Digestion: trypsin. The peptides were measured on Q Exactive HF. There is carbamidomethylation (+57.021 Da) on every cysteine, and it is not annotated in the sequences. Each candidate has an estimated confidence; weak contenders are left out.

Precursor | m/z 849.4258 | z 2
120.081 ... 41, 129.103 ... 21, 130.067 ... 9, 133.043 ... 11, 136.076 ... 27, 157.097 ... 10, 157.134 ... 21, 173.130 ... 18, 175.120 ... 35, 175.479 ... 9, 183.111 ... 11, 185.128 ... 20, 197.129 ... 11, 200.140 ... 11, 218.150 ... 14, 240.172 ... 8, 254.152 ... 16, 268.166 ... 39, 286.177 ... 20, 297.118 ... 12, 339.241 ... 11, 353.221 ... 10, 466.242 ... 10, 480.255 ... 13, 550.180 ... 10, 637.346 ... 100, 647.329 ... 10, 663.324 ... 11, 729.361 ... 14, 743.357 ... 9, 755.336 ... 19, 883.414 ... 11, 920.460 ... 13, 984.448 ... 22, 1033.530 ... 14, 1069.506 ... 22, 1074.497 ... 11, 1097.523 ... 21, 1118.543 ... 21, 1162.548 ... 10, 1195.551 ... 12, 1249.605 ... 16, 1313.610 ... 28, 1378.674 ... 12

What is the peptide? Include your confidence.
ALTVSELTQQM[Oxidation]FDAK (firm)

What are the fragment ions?
y2 218.150
y4 480.255
y6 755.336
y7 883.414
y8 984.448
y9 1097.523
y11 1313.610
b2 185.128
b3 286.177
y1-H2O 129.103
y2-H2O 200.140
y9-CH4SO 1033.530
y11-CH4SO 1249.605
b3-H2O 268.166
a2 157.134
immonium F 120.081